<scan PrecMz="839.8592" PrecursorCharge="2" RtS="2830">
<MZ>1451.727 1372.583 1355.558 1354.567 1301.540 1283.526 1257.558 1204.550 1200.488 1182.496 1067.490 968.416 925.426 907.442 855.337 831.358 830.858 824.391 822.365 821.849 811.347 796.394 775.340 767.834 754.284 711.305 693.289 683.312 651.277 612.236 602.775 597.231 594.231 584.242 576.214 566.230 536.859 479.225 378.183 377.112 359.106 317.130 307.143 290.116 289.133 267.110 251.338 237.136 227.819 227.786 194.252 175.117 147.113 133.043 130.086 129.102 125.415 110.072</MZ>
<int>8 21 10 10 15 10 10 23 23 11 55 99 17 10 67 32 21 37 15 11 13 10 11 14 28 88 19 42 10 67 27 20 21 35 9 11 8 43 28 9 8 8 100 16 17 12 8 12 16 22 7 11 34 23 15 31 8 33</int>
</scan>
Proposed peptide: GSGGSEHVLTC[Carbamidomethyl]DTAC[Carbamidomethyl]K (very high, 99%)
Theoretical neutral mass: 1677.7087 Da; Share of listed intensity explained: 85%; Bond coverage: 11 of 15; Protein match: Transmembrane protein 214 (Tmem214, Q8BM55)
Interpreted peaks: 110.072 -> imm H | 129.102 -> y1-H2O | 130.086 -> y1-NH3 | 133.043 -> imm C(cam) | 147.113 -> y1 | 237.136 -> int HV | 267.110 -> int EH | 289.133 -> y2-H2O | 290.116 -> y2-NH3 | 307.143 -> y2 | 377.112 -> int TC[Carbamidomethyl]D | 378.183 -> y3 | 479.225 -> y4 | 584.242 -> a7 | 594.231 -> b7-H2O | 602.775 -> y10^2+ | 612.236 -> b7 | 651.277 -> b13^2+ | 683.312 -> a8 | 693.289 -> b8-H2O | 711.305 -> b8 | 754.284 -> y6 | 767.834 -> y14^2+ | 796.394 -> a9 | 811.347 -> y15^2+ | 824.391 -> b9 | 830.858 -> precursor-H2O^2+ | 831.358 -> precursor-NH3^2+ | 855.337 -> y7 | 925.426 -> b10 | 968.416 -> y8 | 1067.490 -> y9 | 1182.496 -> b12-H2O | 1200.488 -> b12 | 1204.550 -> y10 | 1283.526 -> b13-H2O | 1301.540 -> b13 | 1354.567 -> b14-H2O | 1372.583 -> b14

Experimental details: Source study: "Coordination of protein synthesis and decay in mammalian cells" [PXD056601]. The sample is from Mus musculus. Proteins were subjected to digestion with trypsin. Run on Orbitrap Exploris 480, fragmented with HCD.